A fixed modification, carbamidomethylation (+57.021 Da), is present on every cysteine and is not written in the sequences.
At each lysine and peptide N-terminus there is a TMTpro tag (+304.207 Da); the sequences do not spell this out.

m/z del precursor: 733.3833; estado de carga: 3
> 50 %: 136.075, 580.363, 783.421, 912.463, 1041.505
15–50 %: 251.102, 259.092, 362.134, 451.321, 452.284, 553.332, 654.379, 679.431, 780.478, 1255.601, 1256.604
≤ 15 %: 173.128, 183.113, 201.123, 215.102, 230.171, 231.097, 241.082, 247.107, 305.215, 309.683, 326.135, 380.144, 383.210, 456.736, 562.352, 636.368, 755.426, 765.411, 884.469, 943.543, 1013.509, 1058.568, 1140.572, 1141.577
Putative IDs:
#1 FTTEEEVDYTVEK [0.99]
Mods: only the fixed ones | Theoretical neutral mass: 2197.1287 Da | Matched intensity: 92% | Cleavages seen: 12 of 12 | Protein: Cysteine desulfurase (NFS1, Q9Y697) | Location: 413-425
Fragment annotation: y2 (580.363); imm. Y (136.075); b6 (1041.505); b4 (783.421); b5 (912.463); y1 (451.321); y3 (679.431); b8 13C (1256.604); b3 (654.379); y4 (780.478); int. EE (259.092); b8 (1255.601); b2 (553.332); b1 (452.284); int. DYT-H2O (362.134); y2-H2O (562.352); b3-H2O (636.368); int. EE-H2O (241.082); int. TV-CO (173.128); b7 13C (1141.577); b7 (1140.572); intact tag (305.215); int. TV (201.123); a6 (1013.509); int. VD (215.102); int. TE (231.097); int. DYT (380.144); a4 (755.426); b4-H2O (765.411); a5 (884.469); int. TV-H2O (183.113); y6 (1058.568); y5 (943.543)

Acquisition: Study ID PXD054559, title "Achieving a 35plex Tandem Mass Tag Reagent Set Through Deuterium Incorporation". Sample origin: Homo sapiens. Conditions of this sample: material: cells. Enzyme used for proteolysis: trypsin. Peptide fragmentation: HCD.